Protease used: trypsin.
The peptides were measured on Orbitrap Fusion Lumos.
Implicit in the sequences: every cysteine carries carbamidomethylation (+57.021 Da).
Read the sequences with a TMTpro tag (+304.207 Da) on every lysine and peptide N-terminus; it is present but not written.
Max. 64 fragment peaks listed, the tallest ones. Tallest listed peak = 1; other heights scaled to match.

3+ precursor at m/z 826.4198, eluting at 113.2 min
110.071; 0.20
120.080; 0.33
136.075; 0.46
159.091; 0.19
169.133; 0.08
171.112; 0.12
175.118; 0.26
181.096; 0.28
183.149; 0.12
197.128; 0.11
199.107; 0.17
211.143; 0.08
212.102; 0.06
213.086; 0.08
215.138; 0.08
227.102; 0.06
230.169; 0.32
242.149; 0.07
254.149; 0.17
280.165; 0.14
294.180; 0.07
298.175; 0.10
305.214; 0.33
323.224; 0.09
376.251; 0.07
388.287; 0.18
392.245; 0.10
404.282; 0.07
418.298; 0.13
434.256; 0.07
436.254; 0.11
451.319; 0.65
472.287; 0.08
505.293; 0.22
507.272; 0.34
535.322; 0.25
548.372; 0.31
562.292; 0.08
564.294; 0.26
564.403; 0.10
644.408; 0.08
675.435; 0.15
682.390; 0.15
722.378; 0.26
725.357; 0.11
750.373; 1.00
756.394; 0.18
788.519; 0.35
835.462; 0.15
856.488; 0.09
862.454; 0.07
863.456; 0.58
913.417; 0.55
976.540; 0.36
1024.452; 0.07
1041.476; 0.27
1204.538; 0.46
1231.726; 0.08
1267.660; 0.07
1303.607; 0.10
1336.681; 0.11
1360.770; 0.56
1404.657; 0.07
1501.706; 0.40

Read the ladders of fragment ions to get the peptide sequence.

Precursor (3+) at m/z 826.4198: neutral mass 2476.238 Da.

The y-ion series, read from the C-terminus, with a start of 19.018 (water plus a proton):
y1 175.118: +156.100 = R
y 562.292: +387.174 = an unread stretch
y 725.357: +163.065 = Y
y 913.417: +188.060 = tentatively G + M, or S + T, order unknown
y 1041.476: +128.059 = Q
y 1204.538: +163.062 = Y
y 1303.607: +99.069 = V
y 1404.657: +101.050 = T
y 1501.706: +97.049 = P
MH+ minus the last y ion: 975.54 = an unread stretch

b series, N-terminal end first, starting from the mass of a proton (1.007):
b1 392.245: +391.238 = S with the terminal +304.21
b2 507.272: +115.027 = tentatively D
b3 564.294: +57.022 = G
b4 750.373: +186.079 = W
b5 863.456: +113.083 = L/I
b6 976.540: +113.084 = L/I

Combined: S[115.027 Da]GWLLPTVYQ[188.060 Da]Y[387.174 Da]R. These steps give only the mass of each gap. Mass does not tell L from I, so L stands for either.

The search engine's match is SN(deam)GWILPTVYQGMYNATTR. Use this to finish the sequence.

The gap of 115.027 is N(deam), calculated 115.027.
The gap of 188.060 is GM, calculated 188.062.
The gap of 387.174 is NATT, calculated 387.175.
Peptide mass: 2476.238 Da (calculated).

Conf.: 0.99
Marked peaks: 136.075 (Y immonium); 159.091 (W immonium); 171.112 (internal PT-CO); 175.118 (y1); 181.096 (internal PT-H2O); 183.149 (internal LP-CO); 199.107 (internal PT); 211.143 (internal LP); 280.165 (internal PTV-H2O); 298.175 (internal PTV); 305.214 (cleaved tag); 392.245 (b1); 507.272 (b2); 562.292 (y5); 564.294 (b3); 722.378 (a4); 725.357 (y6); 750.373 (b4); 835.462 (a5); 863.456 (b5); 913.417 (y8); 976.540 (b6); 1024.452 (y9-NH3); 1041.476 (y9); 1204.538 (y10); 1303.607 (y11); 1404.657 (y12); 1501.706 (y13)